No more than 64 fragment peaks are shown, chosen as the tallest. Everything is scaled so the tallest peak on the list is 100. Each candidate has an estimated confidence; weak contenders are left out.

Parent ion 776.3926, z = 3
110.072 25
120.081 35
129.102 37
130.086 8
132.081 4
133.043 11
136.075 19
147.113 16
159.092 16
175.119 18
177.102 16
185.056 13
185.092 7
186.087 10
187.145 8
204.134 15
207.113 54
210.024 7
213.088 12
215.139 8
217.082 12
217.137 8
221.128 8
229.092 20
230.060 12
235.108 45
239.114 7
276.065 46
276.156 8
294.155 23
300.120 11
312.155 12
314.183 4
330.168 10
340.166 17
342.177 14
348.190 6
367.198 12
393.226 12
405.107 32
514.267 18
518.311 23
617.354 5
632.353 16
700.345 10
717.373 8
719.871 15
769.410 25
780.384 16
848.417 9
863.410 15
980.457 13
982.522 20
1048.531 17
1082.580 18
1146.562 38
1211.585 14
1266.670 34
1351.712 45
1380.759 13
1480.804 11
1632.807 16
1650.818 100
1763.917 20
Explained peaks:
| m/z | ion |
|---|---|
| 147.113 | y(1) +K |
| 276.156 | y(2) +E |
| 617.354 | y(5) +DII |
| 1082.580 | y(9) |
| 1351.712 | y(12) +PAT |
| 719.871 | y(13) 2+ +S |
| 1650.818 | y(15) +PD |
| 1763.917 | y(16) +I |
| 235.108 | b(2) +SF |
| 348.190 | b(3) +L |
| 129.102 | y(1)-H2O |
| 130.086 | y(1)-NH3 |
| 1632.807 | y(15)-H2O |
| 207.113 | a(2) |
| 300.120 | int PDS |
| 312.155 | int LSE-H2O |
| 330.168 | int LSE |
| 120.081 | Imm-F |
| 136.075 | Imm-Y |
Peptide: SFLSEIPDSPATSSYKDIIEK, probability 99%
Theoretical neutral mass: 2326.1580 Da | Precursor mass error: -0.9 ppm | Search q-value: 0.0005 | Protein: Cytosolic Fe-S cluster assembly factor NUBP1 homolog (v1g236650, A7RUD5) | Protein positions: 286-306 | Protein's organism: Nematostella vectensis | Precursor neutral mass: 2326.156 Da | Order taken from the database: S1-F2, S4-E5, P7-D8, P10-T12, S13-K16, D17-I19

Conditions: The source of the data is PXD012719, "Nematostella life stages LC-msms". The sample was prepared from Nematostella vectensis. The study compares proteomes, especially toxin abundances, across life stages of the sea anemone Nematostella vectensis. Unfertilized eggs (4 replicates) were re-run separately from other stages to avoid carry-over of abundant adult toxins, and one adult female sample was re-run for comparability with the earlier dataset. The enzyme used for digestion was trypsin. Note that the instrument was Q Exactive. The software merged each recognised isotope cluster into one peak at charge 1.